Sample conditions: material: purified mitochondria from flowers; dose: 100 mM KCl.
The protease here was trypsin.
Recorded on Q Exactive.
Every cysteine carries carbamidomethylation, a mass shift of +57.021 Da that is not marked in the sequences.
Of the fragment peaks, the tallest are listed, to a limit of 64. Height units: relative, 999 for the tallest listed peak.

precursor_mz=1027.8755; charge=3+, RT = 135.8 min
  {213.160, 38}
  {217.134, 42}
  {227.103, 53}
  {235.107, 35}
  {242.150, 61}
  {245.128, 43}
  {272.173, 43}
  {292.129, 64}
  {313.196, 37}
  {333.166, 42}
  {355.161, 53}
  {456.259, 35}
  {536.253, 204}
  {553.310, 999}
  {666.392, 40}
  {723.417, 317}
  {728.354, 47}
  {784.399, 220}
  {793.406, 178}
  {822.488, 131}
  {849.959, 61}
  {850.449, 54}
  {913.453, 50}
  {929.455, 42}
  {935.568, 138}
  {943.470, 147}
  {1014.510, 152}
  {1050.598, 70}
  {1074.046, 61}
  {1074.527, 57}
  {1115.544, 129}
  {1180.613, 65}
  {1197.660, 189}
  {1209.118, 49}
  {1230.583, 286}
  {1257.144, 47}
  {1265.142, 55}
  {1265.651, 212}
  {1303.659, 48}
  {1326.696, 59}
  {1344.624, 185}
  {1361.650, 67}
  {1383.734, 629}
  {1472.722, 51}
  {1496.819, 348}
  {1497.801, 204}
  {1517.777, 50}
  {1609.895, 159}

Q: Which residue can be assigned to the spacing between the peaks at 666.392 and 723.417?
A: Subtraction gives 57.025, which matches the residue mass of glycine (G) (57.021).

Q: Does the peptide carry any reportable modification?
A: No, none to report.

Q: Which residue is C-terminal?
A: R (arginine).

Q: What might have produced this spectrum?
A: VLQGEREMATDNKLLGEFDLVGIPPSPR (near certain, 99%)

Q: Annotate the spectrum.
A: y5 = 553.310, y13 = 1383.734, y14 = 1496.819, y7 = 723.417, b11 = 1230.583, b14-H2O++ = 784.399, y11 = 1197.660, b12 = 1344.624, b14++ = 793.406, y15 = 1609.895, b9 = 1014.510, b8 = 943.470, y9 = 935.568, y8 = 822.488, b10 = 1115.544, y10 = 1050.598, b15++ = 849.959, int LQ = 242.150, y12 = 1326.696, b23++ = 1265.142, b13 = 1472.722, b13-NH3++ = 728.354, y2 = 272.173, y6 = 666.392, b2 = 213.160, y4 = 456.259

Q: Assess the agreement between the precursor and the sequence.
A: Calculated m/z 1027.8728 implies an error of +2.7 ppm.

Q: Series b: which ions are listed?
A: b2, b8, b9, b10, b11, b12, b13, b14, b15 and b23.

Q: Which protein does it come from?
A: Heat shock 70 kDa protein 10, mitochondrial (HSP70-10, Q9LDZ0), residues 489 to 516 (other genes whose proteins hold it: 4).

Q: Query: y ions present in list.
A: y2, y4, y5, y6, y7, y8, y9, y10, y11, y12, y13, y14 and y15.